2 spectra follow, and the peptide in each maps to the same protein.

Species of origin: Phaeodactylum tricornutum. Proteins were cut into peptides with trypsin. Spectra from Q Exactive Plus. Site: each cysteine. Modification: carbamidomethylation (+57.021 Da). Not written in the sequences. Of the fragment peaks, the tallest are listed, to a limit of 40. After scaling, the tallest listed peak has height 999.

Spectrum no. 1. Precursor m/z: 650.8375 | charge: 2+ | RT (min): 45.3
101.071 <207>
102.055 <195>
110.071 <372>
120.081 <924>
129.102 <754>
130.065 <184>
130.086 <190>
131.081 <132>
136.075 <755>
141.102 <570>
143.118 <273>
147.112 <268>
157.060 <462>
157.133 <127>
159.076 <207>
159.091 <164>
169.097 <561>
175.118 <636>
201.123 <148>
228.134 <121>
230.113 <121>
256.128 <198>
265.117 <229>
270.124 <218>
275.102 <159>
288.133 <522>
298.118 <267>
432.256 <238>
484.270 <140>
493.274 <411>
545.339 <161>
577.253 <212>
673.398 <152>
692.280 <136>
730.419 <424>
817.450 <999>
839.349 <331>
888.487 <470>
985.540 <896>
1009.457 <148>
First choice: EWPASGGAIGSIR - 99%
Labelled peaks:
101.071 <207> (none)
102.055 <195> (a1)
110.071 <372> (none)
120.081 <924> (none)
129.102 <754> (none)
130.065 <184> (none)
130.086 <190> (none)
131.081 <132> (int(AS-CO))
136.075 <755> (none)
141.102 <570> (int(PA-CO))
143.118 <273> (none)
147.112 <268> (none)
157.060 <462> (none)
157.133 <127> (none)
159.076 <207> (int(AS))
159.091 <164> (imm W)
169.097 <561> (int(PA))
175.118 <636> (y1)
201.123 <148> (int(SI))
228.134 <121> (none)
230.113 <121> (none)
256.128 <198> (int(PAS))
265.117 <229> (none)
270.124 <218> (none)
275.102 <159> (none)
288.133 <522> (a2)
298.118 <267> (b2-H2O)
432.256 <238> (y4)
484.270 <140> (y11-H2O(2+))
493.274 <411> (y11(2+))
545.339 <161> (y5)
577.253 <212> (none)
673.398 <152> (y7)
692.280 <136> (none)
730.419 <424> (y8)
817.450 <999> (y9)
839.349 <331> (none)
888.487 <470> (y10)
985.540 <896> (y11)
1009.457 <148> (none)

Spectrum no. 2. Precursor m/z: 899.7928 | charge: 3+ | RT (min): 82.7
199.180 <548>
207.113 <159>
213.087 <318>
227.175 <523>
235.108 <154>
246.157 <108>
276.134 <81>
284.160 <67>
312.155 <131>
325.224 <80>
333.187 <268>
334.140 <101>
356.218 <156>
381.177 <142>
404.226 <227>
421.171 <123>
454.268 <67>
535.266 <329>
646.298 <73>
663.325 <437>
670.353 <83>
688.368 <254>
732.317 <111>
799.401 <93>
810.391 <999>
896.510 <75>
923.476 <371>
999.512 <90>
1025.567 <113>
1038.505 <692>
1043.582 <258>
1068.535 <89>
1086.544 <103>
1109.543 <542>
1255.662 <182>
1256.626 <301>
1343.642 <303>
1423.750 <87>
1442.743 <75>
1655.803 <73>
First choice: LLEPVKESFPDVSFADIFQMASAR - 99%
Labelled peaks:
199.180 <548> (a2)
207.113 <159> (int(SF-CO))
213.087 <318> (int(PD))
227.175 <523> (b2)
235.108 <154> (int(SF))
246.157 <108> (y2)
276.134 <81> (int(FQ))
284.160 <67> (none)
312.155 <131> (int(PDV))
325.224 <80> (int(PVK))
333.187 <268> (y3)
334.140 <101> (int(FAD))
356.218 <156> (b3)
381.177 <142> (none)
404.226 <227> (y4)
421.171 <123> (int(SFAD))
454.268 <67> (int(EPVK))
535.266 <329> (y5)
646.298 <73> (y6-NH3)
663.325 <437> (y6)
670.353 <83> (none)
688.368 <254> (int(PVKESF))
732.317 <111> (none)
799.401 <93> (none)
810.391 <999> (y7)
896.510 <75> (b8)
923.476 <371> (y8)
999.512 <90> (none)
1025.567 <113> (b9-H2O)
1038.505 <692> (y9)
1043.582 <258> (b9)
1068.535 <89> (none)
1086.544 <103> (none)
1109.543 <542> (y10)
1255.662 <182> (b11)
1256.626 <301> (none)
1343.642 <303> (y12)
1423.750 <87> (b13-H2O)
1442.743 <75> (none)
1655.803 <73> (none)

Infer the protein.
Plant heme peroxidase family profile domain-containing protein (PTTT1_LOCUS40768, A0A8J9TAI0).

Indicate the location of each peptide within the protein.
EWPASGGAIGSIR (79-91), LLEPVKESFPDVSFADIFQMASAR (110-133).

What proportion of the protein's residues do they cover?
25% (37 of 147 residues).